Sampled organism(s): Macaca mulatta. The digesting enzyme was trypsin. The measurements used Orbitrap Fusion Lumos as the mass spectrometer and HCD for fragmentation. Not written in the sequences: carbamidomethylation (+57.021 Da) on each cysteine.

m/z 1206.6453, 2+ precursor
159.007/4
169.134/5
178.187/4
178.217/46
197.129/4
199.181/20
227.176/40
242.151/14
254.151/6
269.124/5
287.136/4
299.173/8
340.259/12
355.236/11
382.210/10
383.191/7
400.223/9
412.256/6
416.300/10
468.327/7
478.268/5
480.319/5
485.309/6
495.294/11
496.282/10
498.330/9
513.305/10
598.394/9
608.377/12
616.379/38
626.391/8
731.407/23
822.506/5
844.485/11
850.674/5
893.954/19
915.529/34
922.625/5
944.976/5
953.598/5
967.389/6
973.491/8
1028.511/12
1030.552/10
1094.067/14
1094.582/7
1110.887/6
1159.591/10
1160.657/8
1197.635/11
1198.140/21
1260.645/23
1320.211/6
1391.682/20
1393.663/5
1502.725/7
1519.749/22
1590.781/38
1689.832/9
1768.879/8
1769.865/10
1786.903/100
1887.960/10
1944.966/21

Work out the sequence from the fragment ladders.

At charge 2+, a precursor m/z of 1206.6453 gives a neutral mass of 2411.276 Da.

y ladder (C-terminus first), start = water + proton (19.018):
y? 416.300: +397.282 = an unread stretch
y? 616.379: +200.079 = perhaps A + E (order unknown)
y? 731.407: +115.028 = D
y? 844.485: +113.078 = L/I
y? 915.529: +71.044 = A
y? 1030.552: +115.023 = D
y? 1159.591: +129.039 = E
y? 1260.645: +101.054 = T
y? 1391.682: +131.037 = M
y? 1519.749: +128.067 = Q
y? 1590.781: +71.032 = A
y? 1689.832: +99.051 = V
y? 1786.903: +97.071 = P
y? 1887.960: +101.057 = T
y? 1944.966: +57.006 = G
The last y ion falls 467.32 short of MH+, which corresponds to an unread stretch

The b series is read from the N-terminus and starts from a proton (1.007):
b2 227.176: +226.169 = perhaps L/I + L/I
b3 340.259: +113.083 = L/I
b? 626.391: +286.132 = an unread stretch
b? 822.506: +196.115 = perhaps P + V (order unknown)

Across the two ladders, b 340.259 to the complement of y 1944.966: 128.07 = Q

These singly charged ions give only part of the sequence: <gap 226.169>LQGTPVAQMTEDALD<gap 200.079><gap 397.282>. L stands for leucine or isoleucine, which have the same mass.

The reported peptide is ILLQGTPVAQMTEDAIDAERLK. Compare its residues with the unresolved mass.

226.169: IL, 226.168 by calculation
200.079: AE, 200.080 by calculation
397.282: RLK, 397.280 by calculation
Its calculated mass is 2411.273 Da, and the precursor gives 2411.276.

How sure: very high, 99%
Explained peaks: 169.134 int. PV-CO | 197.129 int. PV | 199.181 a2+ | 227.176 b2+ | 242.151 int. LQ | 269.124 int. QGT-H2O | 287.136 int. QGT | 299.173 int. LQG | 340.259 b3+ | 355.236 int. LLQ | 400.223 int. LQGT | 412.256 int. LLQG | 416.300 y3+ | 598.394 a6+ | 608.377 b6-H2O+ | 616.379 y5+ | 626.391 b6+ | 731.407 y6+ | 822.506 b8+ | 844.485 y7+ | 893.954 y16++ | 915.529 y8+ | 1028.511 y19-NH3++ | 1030.552 y9+ | 1159.591 y10+ | 1197.635 prec-H2O++ | 1198.140 prec-NH3++ | 1260.645 y11+ | 1391.682 y12+ | 1502.725 y13-NH3+ | 1519.749 y13+ | 1590.781 y14+ | 1689.832 y15+ | 1768.879 y16-H2O+ | 1769.865 y16-NH3+ | 1786.903 y16+ | 1887.960 y17+ | 1944.966 y18+